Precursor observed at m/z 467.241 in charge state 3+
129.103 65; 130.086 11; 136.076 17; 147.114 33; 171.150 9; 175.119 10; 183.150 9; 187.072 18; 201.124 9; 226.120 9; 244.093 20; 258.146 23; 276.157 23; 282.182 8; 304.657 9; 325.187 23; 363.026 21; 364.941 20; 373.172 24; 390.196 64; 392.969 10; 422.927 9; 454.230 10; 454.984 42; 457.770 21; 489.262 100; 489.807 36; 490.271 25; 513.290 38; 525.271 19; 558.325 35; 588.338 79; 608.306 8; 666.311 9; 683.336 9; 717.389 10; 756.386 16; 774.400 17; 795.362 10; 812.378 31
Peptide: APLNETGEVVNEK, probability 99%
Molecular formula: C59H98N16O23
Theoretical neutral mass: 1398.6991 Da
Protein: Serine/threonine-protein kinase ATR (ATR, Q13535)
Residues: 2575-2587
Species: Homo sapiens
Matched peaks:
* 147.11 = y1
* 276.16 = y2
* 390.20 = y3
* 489.26 = y4
* 588.34 = y5
* 717.39 = y6
* 774.40 = y7
* 282.18 = b3
* 525.27 = b5
* 683.34 = b7
* 812.38 = b8
* 129.10 = y1-H2O
* 130.09 = y1-NH3
* 258.15 = y2-H2O
* 373.17 = y3-NH3
* 756.39 = y7-H2O
* 608.31 = b6-H2O
* 666.31 = b7-NH3
* 795.36 = b8-NH3
* 187.07 = GE internal
* 244.09 = NE internal
* 325.19 = PLN internal
* 454.23 = PLNE internal

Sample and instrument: The sample derives from Homo sapiens. Cleavage enzyme: trypsin. The fragments were produced by HCD.